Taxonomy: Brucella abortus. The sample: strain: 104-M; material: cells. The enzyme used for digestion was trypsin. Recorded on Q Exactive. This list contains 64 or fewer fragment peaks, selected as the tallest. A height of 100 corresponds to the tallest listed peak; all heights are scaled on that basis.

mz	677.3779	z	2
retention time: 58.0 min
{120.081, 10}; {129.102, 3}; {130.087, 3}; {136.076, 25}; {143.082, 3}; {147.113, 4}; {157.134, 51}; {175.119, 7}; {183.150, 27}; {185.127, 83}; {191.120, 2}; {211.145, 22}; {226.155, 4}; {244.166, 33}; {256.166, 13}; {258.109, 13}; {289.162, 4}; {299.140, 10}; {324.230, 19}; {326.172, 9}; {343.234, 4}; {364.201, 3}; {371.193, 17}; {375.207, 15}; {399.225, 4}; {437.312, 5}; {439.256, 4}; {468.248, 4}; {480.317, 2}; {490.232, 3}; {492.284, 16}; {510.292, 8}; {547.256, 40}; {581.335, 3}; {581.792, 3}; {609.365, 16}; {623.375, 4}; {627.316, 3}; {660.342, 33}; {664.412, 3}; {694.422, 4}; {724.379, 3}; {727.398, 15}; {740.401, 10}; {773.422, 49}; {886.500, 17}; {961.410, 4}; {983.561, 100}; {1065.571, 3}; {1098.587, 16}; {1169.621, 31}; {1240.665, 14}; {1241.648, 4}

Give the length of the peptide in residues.
A total of 13 residues.

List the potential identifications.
{"IAADPILIGDMPK": "99%"}

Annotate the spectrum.
| m/z | ion |
|---|---|
| 129.102 | y1-H2O+ |
| 130.087 | y1-NH3+ |
| 143.082 | int. AA |
| 147.113 | y1+ |
| 157.134 | a2+ |
| 183.150 | int. PI-CO |
| 185.127 | b2+ |
| 211.145 | int. PI |
| 226.155 | y2-H2O+ |
| 244.166 | y2+ |
| 256.166 | b3+ |
| 258.109 | int. AAD |
| 324.230 | int. PIL |
| 326.172 | int. DPI |
| 371.193 | b4+ |
| 375.207 | y3+ |
| 399.225 | int. LIGD |
| 437.312 | int. PILI |
| 439.256 | int. DPIL |
| 468.248 | b5+ |
| 490.232 | y4+ |
| 492.284 | y9++ |
| 547.256 | y5+ |
| 581.335 | b6+ |
| 609.365 | int. PILIGD |
| 660.342 | y6+ |
| 694.422 | b7+ |
| 773.422 | y7+ |
| 886.500 | y8+ |
| 983.561 | y9+ |
| 1098.587 | y10+ |
| 1169.621 | y11+ |
| 1240.665 | y12+ |

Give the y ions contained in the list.
y1, y2, y3, y4, y5, y6, y7, y8, y9, y10, y11 and y12.